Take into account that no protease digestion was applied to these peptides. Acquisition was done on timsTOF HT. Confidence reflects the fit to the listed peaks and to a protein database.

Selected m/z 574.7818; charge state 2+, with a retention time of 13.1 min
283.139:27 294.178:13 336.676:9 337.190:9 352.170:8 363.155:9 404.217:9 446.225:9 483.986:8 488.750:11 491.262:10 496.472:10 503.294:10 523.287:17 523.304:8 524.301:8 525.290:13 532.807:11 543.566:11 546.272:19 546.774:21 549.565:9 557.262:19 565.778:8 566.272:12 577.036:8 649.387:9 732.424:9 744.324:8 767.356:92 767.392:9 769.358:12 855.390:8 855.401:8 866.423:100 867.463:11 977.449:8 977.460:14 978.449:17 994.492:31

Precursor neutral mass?
In daltons, 1147.549, from (m/z − 1.00728) × 2.

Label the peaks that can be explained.
294.18 → y2 +FK
523.29 → y4 +TQ
767.36 → y6 +DE
866.42 → y7 +V
994.49 → y8 +Q
546.27 → y9++ +P
283.14 → b3 +GPQ
855.39 → b8
977.46 → y8-NH3
565.78 → p-H2O++
566.27 → p-NH3++
546.77 → y9++ iso1

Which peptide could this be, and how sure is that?
GPQVDETQFK
Assignment confidence: firm, 99%
Lower-ranked matches: none close